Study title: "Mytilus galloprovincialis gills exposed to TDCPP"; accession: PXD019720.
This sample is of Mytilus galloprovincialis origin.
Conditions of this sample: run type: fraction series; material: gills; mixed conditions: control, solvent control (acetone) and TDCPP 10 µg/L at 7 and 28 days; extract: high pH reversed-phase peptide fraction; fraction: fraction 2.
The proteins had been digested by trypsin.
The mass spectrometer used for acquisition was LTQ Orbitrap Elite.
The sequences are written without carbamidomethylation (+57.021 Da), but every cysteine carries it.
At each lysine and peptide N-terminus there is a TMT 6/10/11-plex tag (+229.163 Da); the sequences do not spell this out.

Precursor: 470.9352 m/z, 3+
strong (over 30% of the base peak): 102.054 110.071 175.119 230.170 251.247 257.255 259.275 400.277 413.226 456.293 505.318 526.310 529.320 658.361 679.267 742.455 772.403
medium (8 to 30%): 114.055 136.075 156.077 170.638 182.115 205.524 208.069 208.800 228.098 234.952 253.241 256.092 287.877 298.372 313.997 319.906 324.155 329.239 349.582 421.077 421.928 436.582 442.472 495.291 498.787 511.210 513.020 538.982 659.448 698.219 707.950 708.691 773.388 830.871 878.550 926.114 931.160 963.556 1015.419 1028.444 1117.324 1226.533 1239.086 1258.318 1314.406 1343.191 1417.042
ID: VAEENLLHTR
Est. probability: 99%
Mods: only the fixed ones | Precursor mass error: +0.6 ppm | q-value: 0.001 | Measured neutral mass: 1409.784 Da | Order not fixed by the main ion series: H8-T9
Peak annotations:
mz,ion
658.361,b4
772.403,b5
413.226,y3
529.320,b3
526.310,y4
400.277,b2
175.119,y1
102.054,E immonium
110.071,H immonium
230.170,whole tag
329.239,b1